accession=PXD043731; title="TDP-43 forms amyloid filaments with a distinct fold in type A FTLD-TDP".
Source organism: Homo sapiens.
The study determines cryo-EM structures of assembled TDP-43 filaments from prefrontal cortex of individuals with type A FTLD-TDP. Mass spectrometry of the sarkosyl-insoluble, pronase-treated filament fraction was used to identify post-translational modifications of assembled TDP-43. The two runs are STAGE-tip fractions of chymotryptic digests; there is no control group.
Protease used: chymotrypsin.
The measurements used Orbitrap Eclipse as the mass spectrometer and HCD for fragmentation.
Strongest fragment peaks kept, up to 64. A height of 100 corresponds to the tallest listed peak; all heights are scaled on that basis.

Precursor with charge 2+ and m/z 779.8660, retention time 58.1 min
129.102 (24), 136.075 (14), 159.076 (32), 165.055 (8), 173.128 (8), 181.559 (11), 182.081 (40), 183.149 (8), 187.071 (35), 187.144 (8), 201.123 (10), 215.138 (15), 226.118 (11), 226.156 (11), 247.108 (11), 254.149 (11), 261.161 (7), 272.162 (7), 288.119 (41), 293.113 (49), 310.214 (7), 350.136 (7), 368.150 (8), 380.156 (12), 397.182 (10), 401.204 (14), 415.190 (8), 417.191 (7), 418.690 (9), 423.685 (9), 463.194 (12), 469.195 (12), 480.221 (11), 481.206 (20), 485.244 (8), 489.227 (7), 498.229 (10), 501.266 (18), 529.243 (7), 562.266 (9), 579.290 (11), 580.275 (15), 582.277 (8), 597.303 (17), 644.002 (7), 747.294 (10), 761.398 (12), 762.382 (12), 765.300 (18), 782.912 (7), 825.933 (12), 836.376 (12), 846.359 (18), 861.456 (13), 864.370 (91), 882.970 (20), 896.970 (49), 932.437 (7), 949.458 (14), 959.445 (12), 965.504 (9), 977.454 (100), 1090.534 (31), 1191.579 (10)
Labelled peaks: {"136.075": "imm. Y", "159.076": "TG internal", "182.081": "y1", "187.071": "GE internal", "187.144": "LT-CO internal", "215.138": "LT internal", "254.149": "LTG-H2O internal", "272.162": "LTG internal", "288.119": "TGE internal", "293.113": "y2-H2O", "350.136": "y3-H2O", "368.150": "y3", "401.204": "LTGE internal", "417.191": "b3", "423.685": "b7-H2O++", "469.195": "y4", "480.221": "b8-H2O++", "489.227": "b8++", "582.277": "y5", "747.294": "b6-H2O", "765.300": "b6", "836.376": "a7", "846.359": "b7-H2O", "864.370": "b7", "949.458": "a8", "959.445": "b8-H2O", "977.454": "b8", "1090.534": "b9", "1191.579": "b10"}
Best hit: KC[+57.0215]QTC[+57.0215]SVILTGEY
Estimated confidence: 99%
Other contenders: none found
Formula: C65H107N17O23S2
Calculated monoisotopic mass: 1557.7167 Da
Error: +0.5 ppm
Matched intensity: 60%
Cleavages seen: 7 of 12
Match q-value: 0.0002